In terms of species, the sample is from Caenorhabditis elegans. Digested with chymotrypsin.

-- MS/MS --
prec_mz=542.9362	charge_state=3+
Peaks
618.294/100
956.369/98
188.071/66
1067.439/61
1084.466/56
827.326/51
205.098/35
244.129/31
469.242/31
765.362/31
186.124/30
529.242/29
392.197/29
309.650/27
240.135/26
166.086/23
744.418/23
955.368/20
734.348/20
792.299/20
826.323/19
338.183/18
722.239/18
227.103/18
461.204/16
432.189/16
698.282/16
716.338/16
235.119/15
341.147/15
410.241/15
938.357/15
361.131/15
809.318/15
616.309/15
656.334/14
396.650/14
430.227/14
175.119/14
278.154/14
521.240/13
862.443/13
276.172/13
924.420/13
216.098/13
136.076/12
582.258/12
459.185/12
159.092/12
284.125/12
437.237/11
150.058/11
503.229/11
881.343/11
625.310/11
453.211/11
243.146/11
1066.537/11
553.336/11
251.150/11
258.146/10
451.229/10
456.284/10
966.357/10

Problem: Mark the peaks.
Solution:
ion	m/z
y1 +M	150.06
y2 +K	278.15
y4 +GG	392.20
y5 +E	521.24
y6 +P	618.29
y6++	309.65
y7 +F	765.36
b2 +FK	276.17
b6	734.35
b7 +K	862.44
y5-H2O	503.23
b6-H2O	716.34
int. GGK	243.15
int. PEG	284.13
int. PEGG	341.15
int. NTNE	459.19
int. PEGGK	469.24

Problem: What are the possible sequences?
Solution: FKNTNEKFPEGGKM
Estimated probability: 0.99

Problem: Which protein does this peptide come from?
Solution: NADH-cytochrome b5 reductase (hpo-19, O16521), residues 122 to 135.

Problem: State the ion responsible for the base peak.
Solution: m/z 618.294 is due to y6, that is, the last 6 residues (PEGGKM), charge 1+.